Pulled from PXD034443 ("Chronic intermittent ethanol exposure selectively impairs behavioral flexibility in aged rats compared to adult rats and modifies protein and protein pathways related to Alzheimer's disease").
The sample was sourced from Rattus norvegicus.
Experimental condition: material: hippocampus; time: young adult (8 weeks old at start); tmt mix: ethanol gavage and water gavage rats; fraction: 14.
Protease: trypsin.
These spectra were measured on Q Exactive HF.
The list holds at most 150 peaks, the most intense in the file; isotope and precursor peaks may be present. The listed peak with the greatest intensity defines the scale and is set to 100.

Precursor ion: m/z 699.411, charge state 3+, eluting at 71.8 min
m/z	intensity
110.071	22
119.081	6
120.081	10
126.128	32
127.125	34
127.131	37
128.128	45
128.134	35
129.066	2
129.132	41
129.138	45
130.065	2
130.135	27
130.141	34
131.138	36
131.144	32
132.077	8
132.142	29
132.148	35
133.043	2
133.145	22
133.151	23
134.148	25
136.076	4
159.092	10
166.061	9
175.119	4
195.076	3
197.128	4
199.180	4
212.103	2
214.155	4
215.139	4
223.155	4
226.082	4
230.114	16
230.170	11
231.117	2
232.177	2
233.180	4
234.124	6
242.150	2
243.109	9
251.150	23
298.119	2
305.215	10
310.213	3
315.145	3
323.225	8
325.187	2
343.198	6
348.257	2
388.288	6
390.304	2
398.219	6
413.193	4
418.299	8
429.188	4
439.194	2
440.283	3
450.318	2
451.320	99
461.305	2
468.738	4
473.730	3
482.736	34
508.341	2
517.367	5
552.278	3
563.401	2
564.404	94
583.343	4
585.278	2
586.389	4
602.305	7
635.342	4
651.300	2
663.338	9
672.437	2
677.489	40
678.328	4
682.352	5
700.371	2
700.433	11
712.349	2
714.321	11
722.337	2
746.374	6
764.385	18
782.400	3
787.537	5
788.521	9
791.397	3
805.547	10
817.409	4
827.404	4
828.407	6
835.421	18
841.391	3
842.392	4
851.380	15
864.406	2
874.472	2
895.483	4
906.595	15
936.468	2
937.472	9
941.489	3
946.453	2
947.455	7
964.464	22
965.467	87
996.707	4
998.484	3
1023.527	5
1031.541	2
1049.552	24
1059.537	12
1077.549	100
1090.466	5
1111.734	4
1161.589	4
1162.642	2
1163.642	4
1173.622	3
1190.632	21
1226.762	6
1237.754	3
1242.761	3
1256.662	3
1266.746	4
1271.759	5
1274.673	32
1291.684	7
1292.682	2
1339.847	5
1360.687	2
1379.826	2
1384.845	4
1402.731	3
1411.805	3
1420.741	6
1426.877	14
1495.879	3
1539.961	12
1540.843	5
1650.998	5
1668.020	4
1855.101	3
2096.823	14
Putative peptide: IHFQHTAELITQLIK[TMTpro] (prob. 99%)
Theoretical neutral mass: 2095.2115 Da
Cleavages seen: 12 of 14
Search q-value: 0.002
Organism: Rattus norvegicus
Annotation: 451.320: y1 +K[TMTpro] | 564.404: y2 +I | 677.489: y3 +L | 805.547: y4 +Q | 906.595: y5 +T | 251.150: b2 +IH | 398.219: b3 +F | 663.338: b5 +QH | 764.385: b6 +T | 835.421: b7 +A | 964.464: b8 +E | 482.736: b8²⁺ | 1077.549: b9 +L | 1190.632: b10 +I | 1291.684: b11 +T | 787.537: y4-H2O | 788.521: y4-NH3 | 746.374: b6-H2O | 817.409: b7-H2O | 946.453: b8-H2O | 473.730: b8-H2O²⁺ | 1059.537: b9-H2O | 223.155: a2 | 635.342: a5 | 936.468: a8 | 1049.552: a9 | 1162.642: a10 | 197.128: internal IT-H2O | 212.103: internal TQ-H2O | 214.155: internal QL-CO | 215.139: internal IT | 230.114: internal TQ | 242.150: internal QL | 325.187: internal ITQ-H2O | 343.198: internal ITQ | 413.193: internal HFQ | 439.194: internal HTAE | 110.071: H immonium | 120.081: F immonium | 305.215: intact tag | 126.128: reporter ion | 127.125: reporter ion | 127.131: reporter ion | 128.128: reporter ion | 128.134: reporter ion | 129.132: reporter ion | 129.138: reporter ion | 130.135: reporter ion | 130.141: reporter ion | 131.138: reporter ion | 131.144: reporter ion | 132.142: reporter ion | 132.148: reporter ion | 133.145: reporter ion | 133.151: reporter ion | 134.148: reporter ion | 231.117: internal TQ 13C | 1292.682: b11 13C